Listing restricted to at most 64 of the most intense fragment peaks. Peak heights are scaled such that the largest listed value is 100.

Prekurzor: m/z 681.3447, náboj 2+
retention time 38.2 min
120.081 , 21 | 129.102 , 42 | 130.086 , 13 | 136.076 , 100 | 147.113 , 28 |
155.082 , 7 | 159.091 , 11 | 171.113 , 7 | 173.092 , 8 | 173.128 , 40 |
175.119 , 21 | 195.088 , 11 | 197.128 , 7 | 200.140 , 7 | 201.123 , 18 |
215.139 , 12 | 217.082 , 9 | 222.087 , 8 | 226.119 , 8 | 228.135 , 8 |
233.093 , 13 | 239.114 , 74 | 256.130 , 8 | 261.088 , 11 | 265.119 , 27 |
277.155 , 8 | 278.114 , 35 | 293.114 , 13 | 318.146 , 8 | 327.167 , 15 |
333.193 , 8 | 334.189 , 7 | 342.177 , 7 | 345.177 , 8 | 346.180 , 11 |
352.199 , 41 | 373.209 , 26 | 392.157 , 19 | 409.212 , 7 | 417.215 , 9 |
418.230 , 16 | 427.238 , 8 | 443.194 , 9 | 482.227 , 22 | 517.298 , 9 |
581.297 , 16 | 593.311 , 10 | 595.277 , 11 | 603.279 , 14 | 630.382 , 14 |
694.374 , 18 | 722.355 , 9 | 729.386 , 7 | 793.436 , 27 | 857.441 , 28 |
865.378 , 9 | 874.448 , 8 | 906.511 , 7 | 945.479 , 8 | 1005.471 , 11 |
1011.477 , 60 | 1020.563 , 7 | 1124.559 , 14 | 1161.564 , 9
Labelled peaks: y1 +K 147.113; y4 +SM[Oxidation]T 482.227; y5 +V 581.297; y6 +L 694.374; y7 +Y 857.441; b2 +YN 278.114; b3 +N 392.157; y1-H2O 129.102; y1-NH3 130.086; y4-CH4SO 418.230; y5-CH4SO 517.298; y6-CH4SO 630.382; b2-NH3 261.088; internal NNL 342.177; immonium Y 136.076
Suggested sequence: YNNLYLVSM[Oxidation]TK
Posterior probability: 99%
Modified residues: oxidation on M9
Formula: C61H96N14O19S
Precursor mass error: +3.8 ppm
Share of listed intensity explained: 35%
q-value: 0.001
Measured neutral mass: 1360.675 Da

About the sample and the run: Digested with trypsin. Spectrometer: Orbitrap Fusion Lumos.